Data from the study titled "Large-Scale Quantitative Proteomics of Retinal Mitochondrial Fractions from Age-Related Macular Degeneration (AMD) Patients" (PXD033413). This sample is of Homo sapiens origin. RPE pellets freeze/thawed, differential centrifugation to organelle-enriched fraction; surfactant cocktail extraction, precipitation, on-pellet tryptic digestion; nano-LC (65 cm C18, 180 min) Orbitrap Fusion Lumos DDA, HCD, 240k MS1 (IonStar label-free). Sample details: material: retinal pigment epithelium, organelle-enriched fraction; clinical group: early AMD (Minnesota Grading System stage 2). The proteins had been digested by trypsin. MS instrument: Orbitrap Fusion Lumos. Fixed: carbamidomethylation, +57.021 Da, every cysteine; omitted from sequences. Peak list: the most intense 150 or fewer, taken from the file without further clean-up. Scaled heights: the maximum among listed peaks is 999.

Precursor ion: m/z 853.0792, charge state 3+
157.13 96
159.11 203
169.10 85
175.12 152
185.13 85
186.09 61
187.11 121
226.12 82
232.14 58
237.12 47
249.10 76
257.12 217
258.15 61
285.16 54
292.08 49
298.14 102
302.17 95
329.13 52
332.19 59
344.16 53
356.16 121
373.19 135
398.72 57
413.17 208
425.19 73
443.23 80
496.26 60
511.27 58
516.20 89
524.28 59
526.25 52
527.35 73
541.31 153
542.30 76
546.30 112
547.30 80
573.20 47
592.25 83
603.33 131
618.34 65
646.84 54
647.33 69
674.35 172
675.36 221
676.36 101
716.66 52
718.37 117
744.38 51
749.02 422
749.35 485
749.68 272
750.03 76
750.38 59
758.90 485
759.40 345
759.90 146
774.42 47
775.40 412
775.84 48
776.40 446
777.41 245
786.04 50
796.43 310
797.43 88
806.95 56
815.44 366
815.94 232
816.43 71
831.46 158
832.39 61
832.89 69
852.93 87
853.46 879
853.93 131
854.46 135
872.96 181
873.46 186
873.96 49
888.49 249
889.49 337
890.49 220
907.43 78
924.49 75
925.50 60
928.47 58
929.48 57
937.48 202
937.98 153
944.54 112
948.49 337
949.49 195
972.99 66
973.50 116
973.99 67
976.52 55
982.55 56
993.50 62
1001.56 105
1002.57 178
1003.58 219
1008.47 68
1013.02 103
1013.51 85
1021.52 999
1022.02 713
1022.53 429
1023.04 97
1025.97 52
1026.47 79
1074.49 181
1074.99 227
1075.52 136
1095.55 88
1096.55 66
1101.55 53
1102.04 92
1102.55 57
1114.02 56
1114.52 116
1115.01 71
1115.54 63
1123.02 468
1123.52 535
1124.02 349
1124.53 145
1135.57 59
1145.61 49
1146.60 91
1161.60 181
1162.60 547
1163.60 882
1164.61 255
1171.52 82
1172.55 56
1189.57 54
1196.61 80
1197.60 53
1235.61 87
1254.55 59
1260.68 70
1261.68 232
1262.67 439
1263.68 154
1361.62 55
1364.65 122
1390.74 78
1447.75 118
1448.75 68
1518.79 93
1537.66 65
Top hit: [Gln->pyro-Glu]-QLMCPAEDLPQRNPAGPSAPATPR
Chance of being right: 99%
PTMs: cyclisation to pyroglutamate on the N-terminus
Elemental formula: C108H173N33O35S2
Precursor mass error: -2.2 ppm
Intensity explained: 20%
Backbone bonds with an ion: 13 of 23
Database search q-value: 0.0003
Protein's organism: Homo sapiens
Order not fixed by the main ion series: Q1-M3, P10-R12, A15-G16, P17-A19, P20-P23
Peak identities:
175.12,y1 +R
541.31,y5
796.43,y8 +PSA
398.72,y8++
924.49,y10 +AG
511.27,y11++ +P
1135.57,y12 +N
758.90,y15++ +PQR
815.44,y16++ +L
872.96,y17++ +D
937.48,y18++ +E
972.99,y19++ +A
1101.55,y21++ +CP
356.16,b3 +[Gln->pyro-Glu]-QLM
516.20,b4 +C
524.28,y5-NH3
750.38,y15-NH3++
928.47,y18-H2O++
1013.02,y20-NH3++
226.12,int. PAG
298.14,int. PAE
329.13,int. CPA
413.17,int. PAED
496.26,int. PQRN
759.40,y15++ M+1
759.90,y15++ M+2
797.43,y8 M+1
815.94,y16++ M+1
873.46,y17++ M+1
873.96,y17++ M+2
925.50,y10 M+1
937.98,y18++ M+1
973.50,y19++ M+1
1013.51,y20-NH3++ M+1
Likely interfering peptide: SVAGQVCLITGAGSGLGR (2+, m/z 851.95): b2 187.11, y2 232.14, b5 443.23, y6 546.30, y8 674.35, y9 775.40, y10 888.49, y12 1161.60